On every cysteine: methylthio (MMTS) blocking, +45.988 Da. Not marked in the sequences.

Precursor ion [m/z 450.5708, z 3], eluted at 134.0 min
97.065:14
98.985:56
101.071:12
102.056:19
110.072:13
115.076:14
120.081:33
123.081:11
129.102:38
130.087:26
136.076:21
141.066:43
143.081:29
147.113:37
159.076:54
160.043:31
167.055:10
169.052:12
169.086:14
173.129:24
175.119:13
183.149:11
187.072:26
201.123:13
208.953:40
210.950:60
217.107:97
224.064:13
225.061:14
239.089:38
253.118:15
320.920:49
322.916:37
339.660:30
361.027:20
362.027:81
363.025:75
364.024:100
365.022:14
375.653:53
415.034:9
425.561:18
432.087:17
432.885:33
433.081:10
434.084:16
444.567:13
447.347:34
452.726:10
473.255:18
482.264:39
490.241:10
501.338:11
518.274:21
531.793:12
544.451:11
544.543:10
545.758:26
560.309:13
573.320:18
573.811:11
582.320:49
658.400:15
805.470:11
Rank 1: GETVPLDVLQIK with a calcium ion in place of two protons (+37.947 Da) (unlocalised) (prob. 0.40); something else (prob. 0.60)
Fragment annotation:
  147.11 y1
  501.34 y4
  482.26 y8^2
  531.79 y9^2
  582.32 y10^2
  187.07 b2
  129.10 y1-H2O
  130.09 y1-NH3
  473.26 y8-H2O^2
  573.32 y10-H2O^2
  573.81 y10-NH3^2
  159.08 a2
  444.57 p-H2O^3
  101.07 immonium Q
  102.06 immonium E

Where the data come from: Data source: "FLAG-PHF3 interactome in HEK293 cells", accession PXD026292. The sample was sourced from Homo sapiens. The study identifies PHF3 as a reader of the phosphorylated RNA polymerase II C-terminal domain and a regulator of transcription and mRNA stability. This dataset maps the PHF3 interactome: FLAG-tagged PHF3 was transiently expressed in HEK293T cells and immunoprecipitated with anti-FLAG beads, with empty-vector immunoprecipitations as controls, across several independent experiments. Conditions of this sample: strain: HEK293T; material: cells (anti-FLAG immunoprecipitate); treatment: empty vector control; time: 48 h after transfection; extract: glycine eluate, trypsin digest. Enzyme used for proteolysis: trypsin. Fragmentation: HCD; instrument: Q Exactive.